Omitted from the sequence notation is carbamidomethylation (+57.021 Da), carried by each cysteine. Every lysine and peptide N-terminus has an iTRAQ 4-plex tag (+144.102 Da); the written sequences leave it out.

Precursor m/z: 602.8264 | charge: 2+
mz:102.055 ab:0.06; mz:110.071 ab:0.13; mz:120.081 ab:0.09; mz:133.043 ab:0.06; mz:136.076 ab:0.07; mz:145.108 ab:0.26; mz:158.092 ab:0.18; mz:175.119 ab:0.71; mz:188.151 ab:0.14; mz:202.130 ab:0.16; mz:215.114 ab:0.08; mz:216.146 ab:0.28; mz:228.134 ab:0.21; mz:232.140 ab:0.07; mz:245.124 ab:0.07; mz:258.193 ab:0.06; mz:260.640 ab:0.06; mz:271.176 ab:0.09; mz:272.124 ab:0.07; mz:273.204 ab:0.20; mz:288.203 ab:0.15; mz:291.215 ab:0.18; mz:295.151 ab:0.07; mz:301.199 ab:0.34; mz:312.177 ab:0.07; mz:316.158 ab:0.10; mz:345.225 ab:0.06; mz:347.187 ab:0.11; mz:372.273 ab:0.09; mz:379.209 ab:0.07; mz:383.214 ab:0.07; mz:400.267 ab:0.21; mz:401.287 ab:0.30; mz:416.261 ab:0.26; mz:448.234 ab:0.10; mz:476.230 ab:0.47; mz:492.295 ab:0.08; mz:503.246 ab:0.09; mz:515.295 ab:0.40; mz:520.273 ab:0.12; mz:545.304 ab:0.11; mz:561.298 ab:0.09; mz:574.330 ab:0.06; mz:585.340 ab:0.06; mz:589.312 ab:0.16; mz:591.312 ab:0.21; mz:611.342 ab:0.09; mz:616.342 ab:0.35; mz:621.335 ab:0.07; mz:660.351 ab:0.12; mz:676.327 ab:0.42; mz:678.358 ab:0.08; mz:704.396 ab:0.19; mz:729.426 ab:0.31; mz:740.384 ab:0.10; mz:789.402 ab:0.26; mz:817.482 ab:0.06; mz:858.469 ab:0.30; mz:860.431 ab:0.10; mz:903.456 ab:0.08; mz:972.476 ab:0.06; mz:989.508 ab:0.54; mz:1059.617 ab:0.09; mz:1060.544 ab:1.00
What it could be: {"AMEIAEALGR": "99%"}
PTMs: only the fixed ones
Formula: C48[13C]3H89N14[15N]O16S
Monoisotopic mass: 1203.6403 Da
Mass error: -1.7 ppm
Order not fixed by the main ion series: none
Explained peaks: 102.055 = E immonium | 145.108 = tag ion | 158.092 = y1-NH3 | 175.119 = y1 | 188.151 = a1 | 215.114 = y2-NH3 | 216.146 = b1 | 232.140 = y2 | 272.124 = internal AEA | 345.225 = y3 | 347.187 = b2 | 416.261 = y4 | 448.234 = a3 | 476.230 = b3 | 545.304 = y5 | 589.312 = b4 | 616.342 = y6 | 660.351 = b5 | 729.426 = y7 | 858.469 = y8 | 860.431 = b7 | 972.476 = y9-NH3 | 989.508 = y9

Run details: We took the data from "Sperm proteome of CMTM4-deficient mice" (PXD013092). Species: Mus musculus. The sample: material: sperm; itraq mix: Cmtm4 knockout and wild type. Digest: trypsin. Acquisition was done on Q Exactive.